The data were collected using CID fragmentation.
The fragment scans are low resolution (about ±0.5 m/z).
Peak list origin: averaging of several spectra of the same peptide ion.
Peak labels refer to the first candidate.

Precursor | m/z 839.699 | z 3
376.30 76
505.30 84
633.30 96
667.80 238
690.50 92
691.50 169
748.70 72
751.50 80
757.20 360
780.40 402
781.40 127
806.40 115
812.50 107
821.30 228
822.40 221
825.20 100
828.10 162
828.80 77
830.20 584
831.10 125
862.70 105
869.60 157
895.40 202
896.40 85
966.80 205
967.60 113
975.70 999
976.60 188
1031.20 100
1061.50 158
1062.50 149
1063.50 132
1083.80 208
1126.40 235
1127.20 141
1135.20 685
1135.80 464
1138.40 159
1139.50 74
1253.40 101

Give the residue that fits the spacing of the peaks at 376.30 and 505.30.
The distance between the peaks is 129.00, which fits the residue mass of glutamate (E), 129.04.

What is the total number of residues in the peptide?
The peptide is 21 residues long.

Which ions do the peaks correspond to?
y(3) +SNR 376.30
y(4) +E 505.30
y(5) +Q 633.30
y(6) +F 780.40
y(7) +D 895.40
y(9) +NE 1138.40
y(10) +D 1253.40
y(11)²⁺ +K 691.50
y(12)²⁺ +D 748.70
y(14)²⁺ +KV 862.70
y(16)²⁺ +PE 975.70
y(18)²⁺ +SE 1083.80
y(19)²⁺ +C 1135.20
y(19)³⁺ 757.20
y(20)³⁺ +F 806.40
b(12)²⁺ 690.50
b(15)²⁺ +NED 869.60
y(17)-H2O²⁺ 1031.20
y(6) 13C 781.40
y(7) 13C 896.40
y(9) 13C 1139.50

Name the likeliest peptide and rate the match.
TFCSEPEKVDKDNEDFQESNR
Assignment confidence: almost certain